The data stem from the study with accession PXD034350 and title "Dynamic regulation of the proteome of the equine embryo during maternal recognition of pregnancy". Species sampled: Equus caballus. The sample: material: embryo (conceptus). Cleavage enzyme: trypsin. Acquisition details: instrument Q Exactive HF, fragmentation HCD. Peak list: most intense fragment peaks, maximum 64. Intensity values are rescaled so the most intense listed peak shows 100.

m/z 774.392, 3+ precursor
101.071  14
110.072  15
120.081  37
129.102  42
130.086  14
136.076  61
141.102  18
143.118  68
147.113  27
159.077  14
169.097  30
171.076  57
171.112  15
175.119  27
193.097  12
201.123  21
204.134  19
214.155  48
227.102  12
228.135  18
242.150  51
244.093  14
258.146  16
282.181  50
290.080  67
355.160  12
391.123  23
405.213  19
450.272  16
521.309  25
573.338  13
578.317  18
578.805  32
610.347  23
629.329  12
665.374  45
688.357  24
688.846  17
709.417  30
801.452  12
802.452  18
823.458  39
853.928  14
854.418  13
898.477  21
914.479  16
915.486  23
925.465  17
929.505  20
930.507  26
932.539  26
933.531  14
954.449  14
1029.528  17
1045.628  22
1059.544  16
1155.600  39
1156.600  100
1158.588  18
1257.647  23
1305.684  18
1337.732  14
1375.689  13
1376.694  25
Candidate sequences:
#1 (cam)-RPWLVNYGDSGEQQIAGFVK: 30%
Fragment assignments:
101.071	Imm-Q
120.081	Imm-F
129.102	y(1)-H2O
130.086	y(1)-NH3
136.076	Imm-Y
147.113	y(1)
450.272	y(4)
521.309	y(5)
610.347	b(4)
709.417	b(5)
823.458	b(6)
1059.544	y(10)-NH3